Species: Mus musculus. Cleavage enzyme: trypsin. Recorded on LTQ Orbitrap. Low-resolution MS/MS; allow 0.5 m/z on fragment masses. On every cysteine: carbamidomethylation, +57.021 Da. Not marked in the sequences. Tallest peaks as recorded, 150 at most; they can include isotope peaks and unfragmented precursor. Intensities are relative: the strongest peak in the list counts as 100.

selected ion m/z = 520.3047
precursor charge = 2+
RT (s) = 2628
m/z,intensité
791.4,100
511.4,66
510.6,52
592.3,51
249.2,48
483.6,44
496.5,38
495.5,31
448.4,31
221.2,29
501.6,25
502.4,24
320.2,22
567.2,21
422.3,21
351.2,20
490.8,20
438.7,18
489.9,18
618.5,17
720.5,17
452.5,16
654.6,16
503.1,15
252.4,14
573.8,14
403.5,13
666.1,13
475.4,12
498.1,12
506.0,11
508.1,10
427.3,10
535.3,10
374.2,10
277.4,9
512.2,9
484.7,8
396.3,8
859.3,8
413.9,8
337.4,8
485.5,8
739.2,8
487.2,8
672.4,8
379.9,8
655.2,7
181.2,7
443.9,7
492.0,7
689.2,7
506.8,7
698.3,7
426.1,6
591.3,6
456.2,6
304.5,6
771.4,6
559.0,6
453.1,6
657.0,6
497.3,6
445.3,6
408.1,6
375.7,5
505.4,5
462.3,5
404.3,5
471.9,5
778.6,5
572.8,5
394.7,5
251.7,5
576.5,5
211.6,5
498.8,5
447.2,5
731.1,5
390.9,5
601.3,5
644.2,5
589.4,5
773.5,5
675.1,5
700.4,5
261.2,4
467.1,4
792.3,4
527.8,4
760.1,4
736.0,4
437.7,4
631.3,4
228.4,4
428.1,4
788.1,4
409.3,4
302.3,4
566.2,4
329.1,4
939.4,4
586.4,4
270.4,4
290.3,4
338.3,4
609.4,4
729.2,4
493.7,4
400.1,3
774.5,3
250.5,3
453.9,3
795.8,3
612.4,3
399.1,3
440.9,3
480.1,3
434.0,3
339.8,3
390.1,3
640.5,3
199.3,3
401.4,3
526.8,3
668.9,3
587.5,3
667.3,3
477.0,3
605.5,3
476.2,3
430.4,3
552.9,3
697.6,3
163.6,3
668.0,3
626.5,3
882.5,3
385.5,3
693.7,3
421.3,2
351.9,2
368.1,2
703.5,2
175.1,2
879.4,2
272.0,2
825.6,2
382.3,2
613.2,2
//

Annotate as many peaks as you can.
181.2: y1 +R(+6.02); 252.4: y2 +A; 351.2: y3 +V; 422.3: y4 +A; 535.3: y5 +L; 592.3: y6 +G; 720.5: y7 +Q; 791.4: y8 +A; 396.3: y8^2; 249.2: b2 +TF; 320.2: b3 +A; 448.4: b4 +Q; 618.5: b6 +GL; 859.3: b9 +AVA; 302.3: b3-H2O; 221.2: a2; 511.4: precursor-H2O^2; 792.3: y8 13C

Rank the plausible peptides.
TFAQGLAVAR(+6.02)
Probability correct: 99%

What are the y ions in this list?
y1, y2, y3, y4, y5, y6, y7 and y8.